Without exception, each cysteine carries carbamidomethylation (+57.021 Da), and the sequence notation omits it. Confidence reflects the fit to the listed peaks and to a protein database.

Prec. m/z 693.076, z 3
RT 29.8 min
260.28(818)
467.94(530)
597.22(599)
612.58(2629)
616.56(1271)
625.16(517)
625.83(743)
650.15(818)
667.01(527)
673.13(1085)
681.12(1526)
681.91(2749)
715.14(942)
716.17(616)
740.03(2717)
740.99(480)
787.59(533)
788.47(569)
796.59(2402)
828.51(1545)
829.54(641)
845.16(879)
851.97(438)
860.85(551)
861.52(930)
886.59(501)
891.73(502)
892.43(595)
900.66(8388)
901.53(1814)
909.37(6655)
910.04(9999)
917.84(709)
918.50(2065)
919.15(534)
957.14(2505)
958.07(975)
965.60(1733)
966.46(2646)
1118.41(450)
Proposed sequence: ELNELTGKKVHINIVEIK
Confidence: 99%
PTMs: none; Molecular formula: C93H161N25O28; Calculated monoisotopic mass: 2076.1943 Da; Bonds covered: 11 of 17
Explained peaks: 900.66: b16-H2O²⁺, 909.37: b16²⁺, 681.91: b12²⁺, 740.03: y13²⁺, 612.58: y16³⁺, 957.14: b17-H2O²⁺, 796.59: y14²⁺, 918.50: y16²⁺, 965.60: y8, 828.51: y7, 616.56: b11-H2O²⁺, 673.13: b12-H2O²⁺, 861.52: y15²⁺, 845.16: b15²⁺, 260.28: y2, 650.15: y17³⁺, 829.54: y7+i, 597.22: y10²⁺, 851.97: y15-H2O²⁺

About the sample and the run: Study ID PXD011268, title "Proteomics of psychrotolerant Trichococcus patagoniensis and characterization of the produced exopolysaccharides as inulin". The sample under study is from Trichococcus patagoniensis. Sample conditions: strain: DSM 18806T; material: cells; treatment: growth at 30 °C; extract: French press lysate, in-gel tryptic digest; fraction: gel slice c. Proteins were digested with trypsin. Spectra were recorded on LTQ Orbitrap using CID fragmentation. Fragment m/z values are accurate only to about 0.5.